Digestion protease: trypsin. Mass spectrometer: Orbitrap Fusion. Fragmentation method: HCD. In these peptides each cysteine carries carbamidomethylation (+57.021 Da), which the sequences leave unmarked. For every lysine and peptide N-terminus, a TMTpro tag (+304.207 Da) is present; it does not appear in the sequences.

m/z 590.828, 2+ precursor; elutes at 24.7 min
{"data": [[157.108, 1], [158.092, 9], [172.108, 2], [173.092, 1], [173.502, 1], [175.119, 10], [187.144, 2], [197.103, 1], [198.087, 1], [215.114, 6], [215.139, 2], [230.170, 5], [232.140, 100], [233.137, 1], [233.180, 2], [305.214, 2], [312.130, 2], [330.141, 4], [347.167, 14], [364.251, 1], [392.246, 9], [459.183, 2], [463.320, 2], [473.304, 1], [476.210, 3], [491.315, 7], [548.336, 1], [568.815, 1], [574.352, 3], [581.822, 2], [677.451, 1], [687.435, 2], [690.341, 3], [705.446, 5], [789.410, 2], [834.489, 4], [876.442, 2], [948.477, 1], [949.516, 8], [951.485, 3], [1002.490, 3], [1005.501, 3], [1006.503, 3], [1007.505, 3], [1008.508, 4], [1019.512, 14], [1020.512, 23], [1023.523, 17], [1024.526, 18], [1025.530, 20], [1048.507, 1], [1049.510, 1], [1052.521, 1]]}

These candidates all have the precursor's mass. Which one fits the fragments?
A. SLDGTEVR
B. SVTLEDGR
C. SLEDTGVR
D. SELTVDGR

SVTLEDGR, option B.

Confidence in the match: 0.99
Ion assignments:
m/z 157.108: y1-H2O
m/z 158.092: y1-NH3
m/z 175.119: y1
m/z 187.144: internal-TL-CO
m/z 215.114: y2-NH3
m/z 215.139: internal-TL
m/z 232.140: y2
m/z 305.214: tag ion
m/z 330.141: y3-NH3
m/z 347.167: y3
m/z 364.251: a1
m/z 392.246: b1
m/z 459.183: y4-NH3
m/z 463.320: a2
m/z 473.304: b2-H2O
m/z 476.210: y4
m/z 491.315: b2
m/z 574.352: b3-H2O
m/z 581.822: p-H2O++
m/z 677.451: a4
m/z 687.435: b4-H2O
m/z 690.341: y6
m/z 705.446: b4
m/z 789.410: y7
m/z 834.489: b5
m/z 949.516: b6